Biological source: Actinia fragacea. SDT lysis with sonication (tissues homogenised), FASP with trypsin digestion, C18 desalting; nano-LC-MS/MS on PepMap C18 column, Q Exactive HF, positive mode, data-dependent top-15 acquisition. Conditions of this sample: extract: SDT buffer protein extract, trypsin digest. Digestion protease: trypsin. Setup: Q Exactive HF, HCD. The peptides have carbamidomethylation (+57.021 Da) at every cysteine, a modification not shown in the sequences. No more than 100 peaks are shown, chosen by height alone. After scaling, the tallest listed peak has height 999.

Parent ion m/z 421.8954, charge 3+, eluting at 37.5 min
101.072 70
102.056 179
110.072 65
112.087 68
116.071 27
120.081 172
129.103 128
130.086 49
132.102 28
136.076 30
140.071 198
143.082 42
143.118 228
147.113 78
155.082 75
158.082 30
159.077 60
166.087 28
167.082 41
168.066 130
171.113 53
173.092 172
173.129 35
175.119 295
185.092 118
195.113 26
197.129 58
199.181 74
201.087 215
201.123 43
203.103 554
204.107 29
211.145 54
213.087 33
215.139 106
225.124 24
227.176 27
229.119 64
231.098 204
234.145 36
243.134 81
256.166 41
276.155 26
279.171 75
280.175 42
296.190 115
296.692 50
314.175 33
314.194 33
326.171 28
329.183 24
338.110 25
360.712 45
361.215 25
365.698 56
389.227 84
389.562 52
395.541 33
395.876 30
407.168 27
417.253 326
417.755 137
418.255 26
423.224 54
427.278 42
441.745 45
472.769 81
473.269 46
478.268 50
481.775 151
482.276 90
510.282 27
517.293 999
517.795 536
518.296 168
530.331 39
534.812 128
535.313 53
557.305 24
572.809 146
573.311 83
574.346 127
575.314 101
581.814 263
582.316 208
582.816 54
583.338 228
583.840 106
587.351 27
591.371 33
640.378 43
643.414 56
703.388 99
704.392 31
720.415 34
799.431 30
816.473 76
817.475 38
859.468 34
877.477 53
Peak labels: imm. E = 102.06 | imm. R-NH3 = 112.09 | imm. F = 120.08 | EA-CO internal = 173.09 | y1 = 175.12 | EA internal = 201.09 | a2 = 203.10 | a2 M+1 = 204.11 | b2-H2O = 213.09 | EL-CO internal = 215.14 | EL-H2O internal = 225.12 | b2 = 231.10 | EL internal = 243.13 | y4(2+) = 296.19 | y4(2+) M+1 = 296.69 | y2-NH3 = 314.19 | y5(2+) = 360.71 | y5(2+) M+1 = 361.22 | y6(2+) = 417.25 | y6(2+) M+1 = 417.76 | y6(2+) M+2 = 418.26 | y3-NH3 = 427.28 | y7-H2O(2+) = 472.77 | y7-H2O(2+) M+1 = 473.27 | y7(2+) = 481.78 | y7(2+) M+1 = 482.28 | y8(2+) = 517.29 | y8(2+) M+1 = 517.80 | y8(2+) M+2 = 518.30 | y9-H2O(2+) = 572.81 | y9-H2O(2+) M+1 = 573.31 | y4-NH3 = 574.35 | y9(2+) = 581.81 | y9(2+) M+1 = 582.32 | y9(2+) M+2 = 582.82 | y4 = 591.37 | y5-NH3 = 703.39 | y5-NH3 M+1 = 704.39 | y5 = 720.42 | y6-NH3 = 816.47 | y6-NH3 M+1 = 817.48
Candidates: {"TEAELEFLRR": "99%"}
PTMs: none
Theoretical neutral mass: 1262.6619 Da
Share of listed intensity explained: 63%
Cleavages seen: 7 of 9
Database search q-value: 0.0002
Source protein: Major antigen-like (LOC116302482, A0A6P8ILJ0)
Protein positions: 341-350
Stretches of unproven order: F7-R9